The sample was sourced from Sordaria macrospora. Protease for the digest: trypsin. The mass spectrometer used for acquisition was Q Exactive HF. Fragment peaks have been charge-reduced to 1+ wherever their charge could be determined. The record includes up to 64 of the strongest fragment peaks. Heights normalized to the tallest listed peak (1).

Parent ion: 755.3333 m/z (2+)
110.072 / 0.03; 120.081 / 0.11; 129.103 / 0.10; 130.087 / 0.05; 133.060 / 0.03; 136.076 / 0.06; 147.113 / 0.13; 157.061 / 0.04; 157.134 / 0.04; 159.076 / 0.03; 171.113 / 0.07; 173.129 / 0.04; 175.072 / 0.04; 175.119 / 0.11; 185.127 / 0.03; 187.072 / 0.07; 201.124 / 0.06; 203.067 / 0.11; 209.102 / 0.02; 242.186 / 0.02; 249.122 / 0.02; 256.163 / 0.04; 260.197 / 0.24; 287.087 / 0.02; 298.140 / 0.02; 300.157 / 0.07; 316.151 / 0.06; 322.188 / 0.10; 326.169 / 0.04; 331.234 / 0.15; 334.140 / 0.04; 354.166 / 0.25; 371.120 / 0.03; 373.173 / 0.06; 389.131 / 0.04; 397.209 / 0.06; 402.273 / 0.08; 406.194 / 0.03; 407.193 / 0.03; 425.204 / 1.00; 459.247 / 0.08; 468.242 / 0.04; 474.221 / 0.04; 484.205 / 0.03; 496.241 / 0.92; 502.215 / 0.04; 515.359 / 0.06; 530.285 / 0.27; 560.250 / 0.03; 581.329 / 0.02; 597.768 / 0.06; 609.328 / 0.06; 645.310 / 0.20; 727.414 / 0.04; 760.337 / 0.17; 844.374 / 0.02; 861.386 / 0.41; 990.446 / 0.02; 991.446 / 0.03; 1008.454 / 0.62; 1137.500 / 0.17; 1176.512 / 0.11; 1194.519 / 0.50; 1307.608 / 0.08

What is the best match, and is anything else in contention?
1) SDIGEFTDDAHFR (confidence 99%)

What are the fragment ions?
1008.454  y8
1194.519  y10
861.386  y7
530.285  y4
645.310  y5
760.337  y6
1137.500  y9
1176.512  y10-H2O
175.119  y1
120.081  Imm-F
203.067  b2
322.188  y2
459.247  y3
1307.608  y11
187.072  int GE
171.113  int IG
300.157  int IGE
316.151  b3
373.173  b4
597.768  y10++
502.215  b5
474.221  a5
175.072  a2
334.140  int GEF
110.072  Imm-H
560.250  y9-H2O++
991.446  y8-H2O iso1
484.205  b5-H2O
159.076  int GE-CO
298.140  b3-H2O
990.446  y8-H2O
209.102  int AH
249.122  int FT

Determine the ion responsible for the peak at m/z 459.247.
m/z 459.247 is identified as y3, representing the last 3 residues (HFR), charge 1+.

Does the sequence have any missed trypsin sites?
None present.

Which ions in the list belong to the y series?
y1, y2, y3, y4, y5, y6, y7, y8, y9, y10 and y11.

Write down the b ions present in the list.
b2, b3, b4 and b5.